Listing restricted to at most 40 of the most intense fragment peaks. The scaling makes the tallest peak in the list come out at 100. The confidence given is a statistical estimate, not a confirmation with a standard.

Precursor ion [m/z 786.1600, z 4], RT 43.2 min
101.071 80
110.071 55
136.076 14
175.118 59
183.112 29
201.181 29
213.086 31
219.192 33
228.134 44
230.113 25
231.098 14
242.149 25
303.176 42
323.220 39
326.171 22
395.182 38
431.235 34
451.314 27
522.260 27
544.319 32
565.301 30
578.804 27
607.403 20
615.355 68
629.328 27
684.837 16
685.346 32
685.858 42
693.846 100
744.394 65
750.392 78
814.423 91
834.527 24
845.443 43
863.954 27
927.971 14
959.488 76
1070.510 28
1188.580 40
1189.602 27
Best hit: [+304.2054]-AWHESQITEIQVQVTQNTEALQGAR
Conf.: 0.99
Mods: an iTRAQ 8-plex tag on the N-terminus
Elemental formula: C128[13C]7H217N40[15N]O45
Precursor mass error: -1.5 ppm
Matched intensity: 71%
Backbone bonds with an ion: 15 of 24
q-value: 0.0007
Taxon: Ctenopharyngodon idella
Measured neutral mass: 3140.611 Da
Residues whose order the peaks leave open: A1-Q6, Q13-Q16, G23-A24
Peak assignments: 693.85: b9++, 814.42: b11++, 101.07: immonium Q, 750.39: b10++, 959.49: y9, 615.36: y6, 744.39: y7, 175.12: y1, 110.07: immonium H, 228.13: QV internal, 845.44: y8, 303.18: y3, 431.24: y4, 544.32: y5, 213.09: TE-H2O internal, 1070.51: y10-NH3, 522.26: b6++, 578.80: b7++, 629.33: b8++, 863.95: b12++, 230.11: TQ internal, 242.15: QI internal, 684.84: b9-H2O++, 231.10: TE internal

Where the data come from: Digestion enzyme: trypsin. Instrument of acquisition: Q Exactive.